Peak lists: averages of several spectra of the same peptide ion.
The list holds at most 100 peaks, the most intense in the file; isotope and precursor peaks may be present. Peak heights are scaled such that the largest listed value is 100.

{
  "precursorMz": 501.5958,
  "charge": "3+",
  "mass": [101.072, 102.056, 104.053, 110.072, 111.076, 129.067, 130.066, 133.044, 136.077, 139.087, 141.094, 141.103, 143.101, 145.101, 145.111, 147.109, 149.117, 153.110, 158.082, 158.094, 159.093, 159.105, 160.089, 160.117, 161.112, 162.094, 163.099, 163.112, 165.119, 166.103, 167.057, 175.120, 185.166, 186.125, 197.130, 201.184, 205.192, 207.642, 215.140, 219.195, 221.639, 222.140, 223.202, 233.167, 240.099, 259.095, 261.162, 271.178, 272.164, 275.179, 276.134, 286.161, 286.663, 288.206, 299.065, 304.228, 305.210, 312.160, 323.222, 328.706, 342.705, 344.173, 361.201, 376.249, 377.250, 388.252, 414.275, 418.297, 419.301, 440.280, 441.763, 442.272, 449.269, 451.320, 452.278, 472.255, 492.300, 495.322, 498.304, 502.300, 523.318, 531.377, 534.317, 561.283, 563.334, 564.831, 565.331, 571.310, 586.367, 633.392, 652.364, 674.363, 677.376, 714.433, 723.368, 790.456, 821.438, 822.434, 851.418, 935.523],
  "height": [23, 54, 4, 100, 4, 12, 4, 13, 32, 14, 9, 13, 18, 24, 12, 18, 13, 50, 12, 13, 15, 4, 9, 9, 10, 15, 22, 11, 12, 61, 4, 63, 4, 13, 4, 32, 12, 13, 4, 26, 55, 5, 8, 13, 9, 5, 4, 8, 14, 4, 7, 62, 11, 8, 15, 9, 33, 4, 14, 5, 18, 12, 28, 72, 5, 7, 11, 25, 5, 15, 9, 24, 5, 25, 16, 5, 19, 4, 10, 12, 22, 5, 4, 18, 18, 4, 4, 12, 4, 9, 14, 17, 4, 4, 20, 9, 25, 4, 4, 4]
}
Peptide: (+304.21)-AFEQC(+57.02)AGFLR, very strong
Modified residues: an iTRAQ 8-plex tag on the N-terminus and carbamidomethylation on C5; Formula: C60[13C]7H103N18[15N]O18S; Calculated mass: 1501.7654 Da; Backbone bonds with an ion: 8 of 9; Protein: Protein YhgF (yhgF, P46837); Order not shown by the fragments: G7-F8
Assignments: 175.120 = y1+ | 288.206 = y2+ | 492.300 = y4+ | 563.334 = y5+ | 723.368 = y6+ | 851.418 = y7+ | 376.249 = b1+ | 523.318 = b2+ | 652.364 = b3+ | 158.094 = y1-NH3+ | 271.178 = y2-NH3+ | 495.322 = a2+ | 101.072 = imm(Q) | 102.056 = imm(E) | 133.044 = imm(C(cam)) | 305.210 = whole tag | 377.250 = b1+ iso1

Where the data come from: Taxonomy: Escherichia coli. These are HCD spectra.